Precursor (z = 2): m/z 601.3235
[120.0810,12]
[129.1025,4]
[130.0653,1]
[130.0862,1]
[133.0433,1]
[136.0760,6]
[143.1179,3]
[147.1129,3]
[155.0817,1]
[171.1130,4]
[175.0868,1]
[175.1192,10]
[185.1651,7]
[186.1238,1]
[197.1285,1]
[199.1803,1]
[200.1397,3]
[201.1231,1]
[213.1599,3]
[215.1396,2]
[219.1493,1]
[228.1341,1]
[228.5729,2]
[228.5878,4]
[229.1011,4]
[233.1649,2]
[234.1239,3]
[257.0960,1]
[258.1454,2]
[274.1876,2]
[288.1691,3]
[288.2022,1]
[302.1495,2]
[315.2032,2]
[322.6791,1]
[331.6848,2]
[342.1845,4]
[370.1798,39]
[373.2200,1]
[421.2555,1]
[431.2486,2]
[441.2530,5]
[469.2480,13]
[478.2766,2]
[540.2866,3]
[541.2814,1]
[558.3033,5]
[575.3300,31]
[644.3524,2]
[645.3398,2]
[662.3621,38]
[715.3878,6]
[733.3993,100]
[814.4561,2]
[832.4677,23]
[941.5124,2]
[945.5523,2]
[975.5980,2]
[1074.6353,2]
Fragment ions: y1 175.12; y2 274.19; y3 421.26; y4 478.28; y5 575.33; y5^2 288.17; y6 662.36; y6^2 331.68; y7 733.40; y8 832.47; y9 945.55; b2 257.10; b3 370.18; b4 469.25; b5 540.29; y5-NH3 558.30; y6-H2O 644.35; y6-NH3 645.34; y6-H2O^2 322.68; y7-H2O 715.39; y8-H2O 814.46; a2 229.10; a3 342.18; a4 441.25; VA-CO internal 143.12; PG internal 155.08; VA internal 171.11; LV-CO internal 185.17; LV internal 213.16; VAS internal 258.15; PGF internal 302.15; imm. F 120.08
Interpretation: C[+39.9949]ILVASPGFVR (75%)
Measured neutral mass: 1200.632 Da

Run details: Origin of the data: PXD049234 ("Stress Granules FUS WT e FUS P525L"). The specimen is from Homo sapiens. Experimental condition: material: stress granule immunoprecipitate; genotype: FUS P525L; treatment: anti-GFP pull-down (GFP-G3BP1); stress: sodium arsenite 0.5 mM. The digest was prepared with trypsin. The spectra come from Orbitrap Exploris 480, and fragmentation was by HCD.